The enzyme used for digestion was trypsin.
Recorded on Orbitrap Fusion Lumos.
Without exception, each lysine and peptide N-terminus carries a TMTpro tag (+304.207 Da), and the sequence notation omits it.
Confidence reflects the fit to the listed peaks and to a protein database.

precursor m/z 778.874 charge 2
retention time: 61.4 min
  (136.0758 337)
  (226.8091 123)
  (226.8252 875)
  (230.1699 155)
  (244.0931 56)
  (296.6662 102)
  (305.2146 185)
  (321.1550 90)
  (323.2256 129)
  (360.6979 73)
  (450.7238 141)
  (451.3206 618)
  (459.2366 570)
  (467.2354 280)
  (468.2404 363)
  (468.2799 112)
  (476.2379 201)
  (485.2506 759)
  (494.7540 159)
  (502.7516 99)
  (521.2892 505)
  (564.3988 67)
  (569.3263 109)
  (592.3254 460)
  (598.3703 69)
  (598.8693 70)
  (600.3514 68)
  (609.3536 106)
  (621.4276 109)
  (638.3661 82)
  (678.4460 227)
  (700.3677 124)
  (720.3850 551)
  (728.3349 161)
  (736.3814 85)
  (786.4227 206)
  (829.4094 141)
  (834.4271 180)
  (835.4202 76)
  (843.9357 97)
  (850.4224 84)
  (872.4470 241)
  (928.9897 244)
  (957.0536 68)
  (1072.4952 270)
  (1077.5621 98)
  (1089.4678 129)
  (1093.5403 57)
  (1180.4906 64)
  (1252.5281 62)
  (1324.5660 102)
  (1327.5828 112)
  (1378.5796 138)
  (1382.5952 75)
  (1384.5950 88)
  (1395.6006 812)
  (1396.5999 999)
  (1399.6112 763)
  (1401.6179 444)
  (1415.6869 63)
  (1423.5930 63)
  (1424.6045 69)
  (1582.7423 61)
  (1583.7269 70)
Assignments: y3 (485.25); y5 (728.33); y8 (1089.47); b1 (468.28); b2 (569.33); b3 (700.37); b4 (829.41); b6 (1072.50); y2-NH3 (321.16); imm. Y (136.08); tag ion (305.21)
Possible identities:
  YTMEQDFYR | secure
Elemental formula: C64[13C]7H102N14[15N]2O21S; Explained intensity: 17%; Cleavages seen: 5 of 8; Residues the ladder does not order: Q5-D6, F7-R9